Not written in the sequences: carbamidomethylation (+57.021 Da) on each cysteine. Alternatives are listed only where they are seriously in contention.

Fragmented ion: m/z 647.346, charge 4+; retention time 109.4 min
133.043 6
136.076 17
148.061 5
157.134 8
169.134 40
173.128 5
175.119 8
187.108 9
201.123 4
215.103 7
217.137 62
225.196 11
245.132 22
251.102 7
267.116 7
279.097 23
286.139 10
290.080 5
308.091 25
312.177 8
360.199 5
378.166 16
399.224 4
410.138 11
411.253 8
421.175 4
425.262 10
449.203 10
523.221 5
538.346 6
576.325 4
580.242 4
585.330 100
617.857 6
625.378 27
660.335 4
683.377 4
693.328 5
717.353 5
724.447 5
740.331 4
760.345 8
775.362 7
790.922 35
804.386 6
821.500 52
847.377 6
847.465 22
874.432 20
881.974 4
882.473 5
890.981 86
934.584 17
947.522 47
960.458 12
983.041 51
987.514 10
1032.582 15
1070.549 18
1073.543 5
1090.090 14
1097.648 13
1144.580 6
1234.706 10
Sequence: IMYDVALSISQMHYLPVSLIHR (confidence 99%)
PTMs: none
Formula: C118H188N30O31S2
Calculated mass: 2585.3498 Da
Bond coverage: 19 of 21
Taxon: Saccharomyces cerevisiae
Annotated peaks: 136.076 = imm. Y, 173.128 = int LS-CO, 175.119 = y(1), 187.108 = int VS, 201.123 = int LS, 215.103 = int DV, 217.137 = a(2), 245.132 = b(2), 251.102 = int YD-CO, 279.097 = int YD, 286.139 = int DVA, 312.177 = y(2), 378.166 = int YDV, 399.224 = int DVAL, 410.138 = int MYD, 411.253 = y(7)^2, 425.262 = y(3), 449.203 = int YDVA, 523.221 = b(4), 538.346 = y(4), 617.857 = y(10)^2, 625.378 = y(5), 683.377 = y(11)^2, 693.328 = b(6), 724.447 = y(6), 790.922 = y(13)^2, 821.500 = y(7), 847.465 = y(14)^2, 874.432 = b(15)-H2O^2, 881.974 = y(15)-H2O^2, 882.473 = y(15)-NH3^2, 890.981 = y(15)^2, 934.584 = y(8), 947.522 = y(16)^2, 983.041 = y(17)^2, 1032.582 = y(18)^2, 1090.090 = y(19)^2, 1097.648 = y(9), 1234.706 = y(10)

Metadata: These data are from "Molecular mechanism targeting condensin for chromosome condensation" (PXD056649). The specimen is from Saccharomyces cerevisiae. Conditions of this sample: material: recombinant full-length Sgo1 with condensin holo-complex; treatment: BS3 crosslinking; extract: gel band, GluC then trypsin digest. The proteins underwent trypsin digestion. Which instrument? Orbitrap Fusion Lumos.